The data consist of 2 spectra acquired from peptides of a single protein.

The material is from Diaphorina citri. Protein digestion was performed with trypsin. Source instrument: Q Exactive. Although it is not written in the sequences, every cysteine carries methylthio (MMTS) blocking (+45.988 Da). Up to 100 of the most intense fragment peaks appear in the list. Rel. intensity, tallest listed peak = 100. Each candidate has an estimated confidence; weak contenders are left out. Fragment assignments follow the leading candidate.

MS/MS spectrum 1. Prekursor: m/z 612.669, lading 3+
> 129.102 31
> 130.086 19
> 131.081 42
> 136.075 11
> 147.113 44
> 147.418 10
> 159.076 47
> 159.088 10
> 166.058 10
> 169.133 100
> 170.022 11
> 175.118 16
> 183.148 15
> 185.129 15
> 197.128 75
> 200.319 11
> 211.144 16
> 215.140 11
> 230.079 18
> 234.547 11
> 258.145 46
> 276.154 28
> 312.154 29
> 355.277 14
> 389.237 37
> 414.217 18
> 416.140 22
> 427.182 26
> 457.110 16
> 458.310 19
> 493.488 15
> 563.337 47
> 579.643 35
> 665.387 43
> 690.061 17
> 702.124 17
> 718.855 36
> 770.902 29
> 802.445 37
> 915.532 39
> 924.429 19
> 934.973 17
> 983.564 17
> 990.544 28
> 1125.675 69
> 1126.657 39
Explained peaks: y1+ +K at 147.113, y2+ +E at 276.154, y3+ +I at 389.237, y5+ +YI at 665.387, y6+ +H at 802.445, y7+ +L at 915.532, y9+ +PI at 1125.675, y9++ at 563.337, y14++ at 770.902, y16+++ +PV at 579.643, b2+ +VP at 197.128, y1-H2O+ at 129.102, y1-NH3+ at 130.086, y2-H2O+ at 258.145, a2+ at 169.133, int PI-CO at 183.148, int PI at 211.144, int DGG at 230.079, int PVD at 312.154, int LHY at 414.217, int PVDD at 427.182, immonium Y at 136.075
Candidate: VPVDDGGAPILHYIIEK (confident)

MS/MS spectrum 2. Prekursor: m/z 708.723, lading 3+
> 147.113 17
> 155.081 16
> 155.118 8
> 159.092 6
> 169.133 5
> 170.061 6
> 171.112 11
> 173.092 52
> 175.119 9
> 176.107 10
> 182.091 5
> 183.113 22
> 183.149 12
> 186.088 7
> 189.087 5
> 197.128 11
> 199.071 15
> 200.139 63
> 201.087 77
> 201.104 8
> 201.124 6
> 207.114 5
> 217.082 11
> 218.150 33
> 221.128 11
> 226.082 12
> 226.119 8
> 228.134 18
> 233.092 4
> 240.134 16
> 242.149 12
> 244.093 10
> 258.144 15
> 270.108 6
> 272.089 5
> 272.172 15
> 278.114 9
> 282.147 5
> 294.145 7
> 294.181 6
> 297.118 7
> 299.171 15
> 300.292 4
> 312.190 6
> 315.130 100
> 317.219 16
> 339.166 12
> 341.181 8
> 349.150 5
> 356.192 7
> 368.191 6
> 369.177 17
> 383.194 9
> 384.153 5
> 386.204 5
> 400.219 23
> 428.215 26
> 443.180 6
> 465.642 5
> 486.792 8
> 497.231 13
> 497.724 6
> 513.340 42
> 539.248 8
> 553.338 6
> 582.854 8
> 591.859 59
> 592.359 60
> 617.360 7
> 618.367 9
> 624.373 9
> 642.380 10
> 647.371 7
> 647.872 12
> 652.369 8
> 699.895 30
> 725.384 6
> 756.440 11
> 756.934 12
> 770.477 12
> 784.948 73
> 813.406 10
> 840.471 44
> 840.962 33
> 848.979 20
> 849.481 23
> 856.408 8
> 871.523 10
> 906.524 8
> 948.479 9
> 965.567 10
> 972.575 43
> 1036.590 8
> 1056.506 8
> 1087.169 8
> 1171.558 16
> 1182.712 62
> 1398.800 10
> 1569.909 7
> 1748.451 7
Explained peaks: y1+ +K at 147.113, y2+ +A at 218.150, y3+ +V at 317.219, y5+ +PV at 513.340, y6+ +E at 642.380, y7+ +K at 770.477, y8+ +T at 871.523, y9+ +T at 972.575, y9++ at 486.792, y11+ +PI at 1182.712, y11++ at 591.859, y13+ +SE at 1398.800, y13++ at 699.895, y14++ +L at 756.440, y15++ +G at 784.948, y16++ +Q at 848.979, b2+ +AE at 201.087, b3+ +N at 315.130, b4+ +L at 428.215, b8+ at 813.406, y2-H2O+ at 200.139, y2-NH3+ at 201.124, y6-H2O+ at 624.373, y11-H2O++ at 582.854, y12-H2O++ at 647.371, y12-NH3++ at 647.872, y16-NH3++ at 840.471, b3-H2O+ at 297.118, b5-NH3+ at 539.248, a2+ at 173.092, a4+ at 400.219, int PV-CO at 169.133, int GL at 171.112, int QG at 186.088, int SE-CO at 189.087, int PV at 197.128, int SE-H2O at 199.071, int SE at 217.082, int EN-H2O at 226.082, int NL at 228.134, int KE-H2O at 240.134, int LQ at 242.149, int EN at 244.093, int KE at 258.144, int PIT-H2O at 294.181, int LQG at 299.171, int PIT at 312.190, int NLQ at 356.192, int QGLS at 386.204, y11++ 13C at 592.359, y16++ 13C at 849.481
Candidate: AENLQGLSEPITTKEPVVAK (confident)

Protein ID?
Twitchin-like (LOC113468864, A0A3Q0J0B2).

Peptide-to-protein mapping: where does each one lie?
VPVDDGGAPILHYIIEK (79-95), AENLQGLSEPITTKEPVVAK (430-449).

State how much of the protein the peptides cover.
The coverage comes to 37 of 466 residues, or 8%.